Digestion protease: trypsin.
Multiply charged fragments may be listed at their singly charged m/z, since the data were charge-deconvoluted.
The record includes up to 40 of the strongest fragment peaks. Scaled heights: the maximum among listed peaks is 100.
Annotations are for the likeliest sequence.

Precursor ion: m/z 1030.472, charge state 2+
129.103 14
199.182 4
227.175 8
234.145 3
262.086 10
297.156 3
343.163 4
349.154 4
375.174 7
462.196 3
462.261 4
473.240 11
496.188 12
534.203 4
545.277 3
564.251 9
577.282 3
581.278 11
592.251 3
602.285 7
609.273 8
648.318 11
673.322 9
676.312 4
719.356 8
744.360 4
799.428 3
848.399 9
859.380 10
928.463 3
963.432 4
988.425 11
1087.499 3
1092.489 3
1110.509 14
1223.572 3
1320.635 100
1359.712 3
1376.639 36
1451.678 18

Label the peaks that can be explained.
129.10 → y1-H2O
234.15 → y2
262.09 → internal NM[+15.9949]
349.15 → b3
375.17 → internal NM[+15.9949]L
462.26 → y4
473.24 → internal PIFD
496.19 → b4
545.28 → b5-CH4SO
577.28 → y5
581.28 → a5
592.25 → b5-NH3
602.29 → internal PIFDE
609.27 → b5
648.32 → y6
673.32 → internal PIFDEA
676.31 → b6-CH4SO
719.36 → y7
848.40 → y8
963.43 → y9
1092.49 → y10-H2O
1110.51 → y10
1223.57 → y11
1320.64 → y12
1451.68 → y13

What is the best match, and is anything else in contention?
1. FSNM[+15.9949]LMPIFDEAADEVSK (near certain)

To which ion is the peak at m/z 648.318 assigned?
m/z 648.318: y6, the last 6 residues (ADEVSK), charge 1+.

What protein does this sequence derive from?
Endoplasmic reticulum resident protein 44 isoform X2 (LOC113504396, A0A7E5WP10, Trichoplusia ni), residues 160 to 177.

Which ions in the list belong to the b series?
b3, b4 and b5.

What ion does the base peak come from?
Ion: y12. m/z: 1320.635. Corresponds to the last 12 residues (PIFDEAADEVSK), charge 1+.